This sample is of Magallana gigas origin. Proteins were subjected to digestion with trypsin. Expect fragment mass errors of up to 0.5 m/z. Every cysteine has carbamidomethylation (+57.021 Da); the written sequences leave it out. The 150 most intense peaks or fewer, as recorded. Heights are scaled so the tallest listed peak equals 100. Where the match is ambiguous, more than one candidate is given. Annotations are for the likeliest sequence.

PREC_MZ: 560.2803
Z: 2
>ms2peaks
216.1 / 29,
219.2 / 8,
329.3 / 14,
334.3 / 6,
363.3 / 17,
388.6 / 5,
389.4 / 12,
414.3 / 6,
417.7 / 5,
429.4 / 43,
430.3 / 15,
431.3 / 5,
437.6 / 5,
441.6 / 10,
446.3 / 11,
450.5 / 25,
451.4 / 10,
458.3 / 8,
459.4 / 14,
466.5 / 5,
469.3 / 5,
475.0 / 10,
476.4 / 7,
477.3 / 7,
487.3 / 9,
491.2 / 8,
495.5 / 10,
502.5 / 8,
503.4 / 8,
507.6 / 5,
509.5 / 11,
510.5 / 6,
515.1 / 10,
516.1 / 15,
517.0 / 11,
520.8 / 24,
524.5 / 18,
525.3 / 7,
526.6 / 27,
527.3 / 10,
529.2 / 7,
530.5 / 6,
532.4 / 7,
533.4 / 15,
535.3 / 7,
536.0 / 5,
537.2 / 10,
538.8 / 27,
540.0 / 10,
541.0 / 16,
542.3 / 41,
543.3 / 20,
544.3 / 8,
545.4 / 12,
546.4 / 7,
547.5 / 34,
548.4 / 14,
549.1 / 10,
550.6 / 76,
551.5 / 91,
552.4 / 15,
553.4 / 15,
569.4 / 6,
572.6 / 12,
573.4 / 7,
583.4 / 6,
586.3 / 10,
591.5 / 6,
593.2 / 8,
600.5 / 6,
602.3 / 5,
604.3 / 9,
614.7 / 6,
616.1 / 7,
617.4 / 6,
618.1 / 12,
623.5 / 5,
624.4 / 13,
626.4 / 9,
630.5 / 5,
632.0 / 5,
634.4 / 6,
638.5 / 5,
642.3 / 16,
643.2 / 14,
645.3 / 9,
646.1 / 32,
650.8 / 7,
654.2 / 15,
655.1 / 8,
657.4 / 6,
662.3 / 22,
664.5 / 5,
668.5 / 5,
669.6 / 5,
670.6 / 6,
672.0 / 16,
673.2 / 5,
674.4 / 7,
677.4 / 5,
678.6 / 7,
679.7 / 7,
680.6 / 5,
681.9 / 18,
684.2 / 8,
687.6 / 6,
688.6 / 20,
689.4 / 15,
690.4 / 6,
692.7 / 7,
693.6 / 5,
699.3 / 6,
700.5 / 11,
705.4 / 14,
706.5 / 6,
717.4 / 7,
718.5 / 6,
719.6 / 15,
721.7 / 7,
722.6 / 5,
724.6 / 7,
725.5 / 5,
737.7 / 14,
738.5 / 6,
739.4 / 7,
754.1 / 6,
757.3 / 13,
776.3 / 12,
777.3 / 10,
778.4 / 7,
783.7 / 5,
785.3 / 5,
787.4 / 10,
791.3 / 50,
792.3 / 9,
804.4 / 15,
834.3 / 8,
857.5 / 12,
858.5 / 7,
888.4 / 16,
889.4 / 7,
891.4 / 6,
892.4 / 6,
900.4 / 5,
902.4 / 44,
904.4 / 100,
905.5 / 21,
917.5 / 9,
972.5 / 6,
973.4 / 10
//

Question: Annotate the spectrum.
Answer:
y(3): 363.3
y(4): 476.4
y(5): 547.5
y(6): 662.3
y(7): 791.3
y(8): 904.4
b(2): 216.1
b(3): 329.3
b(4): 458.3
b(7): 757.3
b(9): 973.4
b(7)-H2O: 739.4
prec-H2O++: 551.5
y(5) iso1: 548.4
y(7) iso1: 792.3
y(8) iso1: 905.5

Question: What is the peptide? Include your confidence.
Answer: SQLEDALSEK
How sure: very high

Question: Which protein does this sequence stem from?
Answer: Huntingtin-interacting protein 1 (CGI_10024892, K1QW15), residues 587 to 596; it is shared, with other genes numbering 1.

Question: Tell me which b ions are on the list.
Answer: b2, b3, b4, b7 and b9.

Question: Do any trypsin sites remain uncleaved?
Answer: Missed sites: 0.